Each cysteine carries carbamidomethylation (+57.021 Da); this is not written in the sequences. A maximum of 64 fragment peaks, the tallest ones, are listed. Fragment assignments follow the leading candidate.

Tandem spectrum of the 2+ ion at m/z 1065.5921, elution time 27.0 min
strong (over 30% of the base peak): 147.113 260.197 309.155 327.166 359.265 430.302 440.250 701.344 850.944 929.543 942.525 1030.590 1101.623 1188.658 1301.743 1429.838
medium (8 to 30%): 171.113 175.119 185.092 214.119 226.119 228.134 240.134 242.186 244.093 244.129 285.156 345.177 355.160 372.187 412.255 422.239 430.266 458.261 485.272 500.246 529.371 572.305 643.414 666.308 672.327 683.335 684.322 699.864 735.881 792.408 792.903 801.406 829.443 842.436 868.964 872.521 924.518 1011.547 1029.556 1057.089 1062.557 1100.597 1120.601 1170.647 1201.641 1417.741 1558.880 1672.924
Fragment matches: 147.113: y1; 260.197: y2; 359.265: y3; 430.302: y4; 529.371: y5; 643.414: y6; 872.521: y9; 929.543: y10; 1030.590: y11; 1101.623: y12; 1188.658: y13; 1301.743: y14; 1429.838: y15; 1558.880: y16; 1672.924: y17; 244.129: b3; 345.177: b4; 458.261: b5; 572.305: b6; 701.344: b7; 829.443: b8; 942.525: b9; 1029.556: b10; 1100.597: b11; 1201.641: b12; 801.406: b17^2+; 850.944: b18^2+; 242.186: y2-H2O; 1170.647: y13-H2O; 226.119: b3-H2O; 327.166: b4-H2O; 440.250: b5-H2O; 683.335: b7-H2O; 684.322: b7-NH3; 924.518: b9-H2O; 1011.547: b10-H2O; 699.864: b15-H2O^2+; 735.881: b16-NH3^2+; 792.408: b17-H2O^2+; 792.903: b17-NH3^2+; 842.436: b18-NH3^2+; 430.266: a5; 171.113: internal-VA; 214.119: internal-NV; 228.134: internal-LN; 244.093: internal-NE; 285.156: internal-ANV; 372.187: internal-NEK; 485.272: internal-LNEK
What it could be:
  AATTLNEKLSATGGTANVAVLK (very strong, 99%)
Modifications: none | Theoretical neutral mass: 2129.1692 Da | Intensity explained: 83% | Backbone bonds with an ion: 17 of 21 | Taxon: Aliivibrio salmonicida | Neutral mass: 2129.170 Da

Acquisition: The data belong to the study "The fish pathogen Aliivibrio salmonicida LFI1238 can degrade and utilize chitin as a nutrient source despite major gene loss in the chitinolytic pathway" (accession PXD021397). The sample under study is from Aliivibrio salmonicida LFI1238. Protease for the digest: trypsin. Run on Q Exactive, fragmented with HCD.